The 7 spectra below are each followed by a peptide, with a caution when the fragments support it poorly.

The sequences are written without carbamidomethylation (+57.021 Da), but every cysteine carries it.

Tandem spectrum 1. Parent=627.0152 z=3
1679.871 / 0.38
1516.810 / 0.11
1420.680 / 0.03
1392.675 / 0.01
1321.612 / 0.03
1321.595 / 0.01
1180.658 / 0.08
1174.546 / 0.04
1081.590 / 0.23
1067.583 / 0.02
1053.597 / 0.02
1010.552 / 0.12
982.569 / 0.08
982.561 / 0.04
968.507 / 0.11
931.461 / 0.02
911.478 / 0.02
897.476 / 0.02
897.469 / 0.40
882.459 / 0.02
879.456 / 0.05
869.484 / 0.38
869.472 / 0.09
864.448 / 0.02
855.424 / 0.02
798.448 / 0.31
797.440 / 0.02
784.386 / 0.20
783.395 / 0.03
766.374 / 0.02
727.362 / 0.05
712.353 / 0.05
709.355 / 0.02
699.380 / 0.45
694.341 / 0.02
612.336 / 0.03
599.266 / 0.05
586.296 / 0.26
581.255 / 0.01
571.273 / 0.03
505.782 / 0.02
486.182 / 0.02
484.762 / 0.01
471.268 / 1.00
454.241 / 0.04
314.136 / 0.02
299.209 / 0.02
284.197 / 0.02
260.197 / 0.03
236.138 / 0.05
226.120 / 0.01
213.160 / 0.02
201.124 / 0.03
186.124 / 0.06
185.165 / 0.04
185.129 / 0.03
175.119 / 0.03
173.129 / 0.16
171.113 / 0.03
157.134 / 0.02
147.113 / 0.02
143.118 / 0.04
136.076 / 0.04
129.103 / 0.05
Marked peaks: -
Peptide: unknown

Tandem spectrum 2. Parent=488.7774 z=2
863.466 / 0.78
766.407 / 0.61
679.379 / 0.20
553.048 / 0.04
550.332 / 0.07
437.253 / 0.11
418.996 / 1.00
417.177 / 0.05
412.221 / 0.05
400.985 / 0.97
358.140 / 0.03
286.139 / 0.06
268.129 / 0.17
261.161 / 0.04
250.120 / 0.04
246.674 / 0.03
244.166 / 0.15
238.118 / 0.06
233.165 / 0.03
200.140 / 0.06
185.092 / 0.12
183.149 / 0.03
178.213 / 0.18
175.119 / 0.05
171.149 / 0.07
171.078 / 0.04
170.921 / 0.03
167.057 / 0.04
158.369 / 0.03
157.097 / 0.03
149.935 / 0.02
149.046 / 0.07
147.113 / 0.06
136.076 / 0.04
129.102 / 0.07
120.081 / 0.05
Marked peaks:
175.119	y1 +R
437.253	y3 +YV
550.332	y4 +I
679.379	y5 +E
766.407	y6 +S
863.466	y7 +P
183.149	a2
136.076	imm(Y)
Peptide: LPSEIYVR
Confidence: firm, 98%
Next best: none in contention
PTMs: none | Molecular formula: C45H73N11O13 | Error: +1.3 ppm | Bond coverage: 6 of 7 | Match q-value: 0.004

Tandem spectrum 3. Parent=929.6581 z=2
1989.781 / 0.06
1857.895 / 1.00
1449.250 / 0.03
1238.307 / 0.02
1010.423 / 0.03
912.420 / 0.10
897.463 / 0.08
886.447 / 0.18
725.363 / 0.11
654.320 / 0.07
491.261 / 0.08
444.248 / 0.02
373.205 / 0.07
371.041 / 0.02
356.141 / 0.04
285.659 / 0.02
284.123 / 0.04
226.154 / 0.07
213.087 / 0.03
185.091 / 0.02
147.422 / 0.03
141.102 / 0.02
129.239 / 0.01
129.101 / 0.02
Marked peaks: -
Peptide: no peptide assigned

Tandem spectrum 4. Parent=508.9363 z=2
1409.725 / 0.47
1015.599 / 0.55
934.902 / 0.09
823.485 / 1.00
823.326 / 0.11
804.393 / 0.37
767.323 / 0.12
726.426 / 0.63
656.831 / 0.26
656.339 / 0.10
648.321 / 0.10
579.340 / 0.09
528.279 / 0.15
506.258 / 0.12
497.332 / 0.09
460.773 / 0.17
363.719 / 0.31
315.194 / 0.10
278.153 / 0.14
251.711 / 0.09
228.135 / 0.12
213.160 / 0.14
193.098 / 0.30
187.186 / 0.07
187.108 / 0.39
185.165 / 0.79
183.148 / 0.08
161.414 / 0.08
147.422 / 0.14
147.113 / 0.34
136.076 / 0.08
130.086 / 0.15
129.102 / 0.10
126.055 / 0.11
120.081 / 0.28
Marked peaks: -
Peptide: not identified

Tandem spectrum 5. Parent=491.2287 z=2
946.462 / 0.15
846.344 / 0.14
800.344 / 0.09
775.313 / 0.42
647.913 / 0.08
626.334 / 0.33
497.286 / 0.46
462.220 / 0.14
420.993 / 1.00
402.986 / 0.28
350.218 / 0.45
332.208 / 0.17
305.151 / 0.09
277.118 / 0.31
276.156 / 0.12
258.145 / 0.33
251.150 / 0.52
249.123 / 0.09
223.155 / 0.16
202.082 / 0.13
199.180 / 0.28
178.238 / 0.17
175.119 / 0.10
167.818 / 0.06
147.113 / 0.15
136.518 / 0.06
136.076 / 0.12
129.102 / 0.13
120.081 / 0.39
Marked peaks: -
Peptide: unassigned

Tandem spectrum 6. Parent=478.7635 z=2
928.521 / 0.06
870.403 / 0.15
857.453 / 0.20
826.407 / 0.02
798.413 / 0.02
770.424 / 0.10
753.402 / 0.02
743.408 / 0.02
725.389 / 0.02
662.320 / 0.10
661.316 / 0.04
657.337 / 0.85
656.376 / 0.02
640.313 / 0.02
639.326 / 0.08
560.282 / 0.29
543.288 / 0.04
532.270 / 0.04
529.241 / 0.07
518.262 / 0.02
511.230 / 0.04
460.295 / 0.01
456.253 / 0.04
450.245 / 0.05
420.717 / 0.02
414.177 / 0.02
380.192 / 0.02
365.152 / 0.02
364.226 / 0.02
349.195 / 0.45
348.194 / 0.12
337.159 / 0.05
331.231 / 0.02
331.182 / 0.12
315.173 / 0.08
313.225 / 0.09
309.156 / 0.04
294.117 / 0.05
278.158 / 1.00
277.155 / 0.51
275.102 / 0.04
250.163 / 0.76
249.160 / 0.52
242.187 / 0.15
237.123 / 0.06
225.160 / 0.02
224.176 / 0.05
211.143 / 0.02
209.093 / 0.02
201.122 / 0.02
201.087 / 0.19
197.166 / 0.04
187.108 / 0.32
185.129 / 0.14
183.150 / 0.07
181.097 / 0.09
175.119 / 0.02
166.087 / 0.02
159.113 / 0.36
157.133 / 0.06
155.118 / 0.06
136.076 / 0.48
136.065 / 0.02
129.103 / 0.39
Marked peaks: -
Peptide: no confident match

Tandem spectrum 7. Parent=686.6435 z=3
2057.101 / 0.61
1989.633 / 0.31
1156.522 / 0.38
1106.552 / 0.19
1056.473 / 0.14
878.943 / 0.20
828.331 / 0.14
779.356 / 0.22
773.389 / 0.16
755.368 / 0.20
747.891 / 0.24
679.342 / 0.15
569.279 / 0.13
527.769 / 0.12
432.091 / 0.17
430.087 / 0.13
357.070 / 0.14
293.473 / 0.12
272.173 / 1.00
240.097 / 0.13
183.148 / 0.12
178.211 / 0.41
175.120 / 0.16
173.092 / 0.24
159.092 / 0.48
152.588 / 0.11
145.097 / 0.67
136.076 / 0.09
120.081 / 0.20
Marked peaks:
175.120	y1 +R
272.173	y2 +P
773.389	y7
779.356	y14²⁺
1156.522	b11
755.368	y7-H2O
Peptide: TRADGCETAPPEETAAEPR
Confidence: fair, 70%
Next best: EEWEQSITNWWQEHR - speculative, 10%

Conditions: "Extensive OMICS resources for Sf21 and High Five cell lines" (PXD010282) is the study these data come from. Organisms in this study: Spodoptera frugiperda and Trichoplusia ni. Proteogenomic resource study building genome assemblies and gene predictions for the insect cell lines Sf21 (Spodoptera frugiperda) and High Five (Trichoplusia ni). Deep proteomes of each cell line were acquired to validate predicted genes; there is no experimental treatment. Proteins were subjected to digestion with trypsin. These are deconvoluted peaks, so an ion of higher charge, the precursor included, can appear at its 1+ m/z.